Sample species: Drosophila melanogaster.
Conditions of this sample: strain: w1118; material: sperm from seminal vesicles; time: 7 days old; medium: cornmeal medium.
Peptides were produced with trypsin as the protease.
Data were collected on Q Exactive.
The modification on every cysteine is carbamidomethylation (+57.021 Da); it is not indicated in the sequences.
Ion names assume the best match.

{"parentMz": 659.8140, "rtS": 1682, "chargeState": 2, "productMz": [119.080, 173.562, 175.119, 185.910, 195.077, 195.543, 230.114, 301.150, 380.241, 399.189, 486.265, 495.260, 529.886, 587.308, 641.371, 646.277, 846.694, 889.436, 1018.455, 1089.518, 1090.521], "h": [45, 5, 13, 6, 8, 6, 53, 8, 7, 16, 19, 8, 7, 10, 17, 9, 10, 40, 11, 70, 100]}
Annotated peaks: y(1) 175.119; b(2) 230.114; b(3) 301.150; y(4) 486.265; y(5) 587.308; y(8) 889.436; y(10) 1089.518
Peptide call: TQAESTNTPVDR
Match confidence: 99%
PTMs: none; Monoisotopic mass: 1317.6161 Da; Error: -2.0 ppm; Matched intensity: 46%; Bond coverage: 6 of 11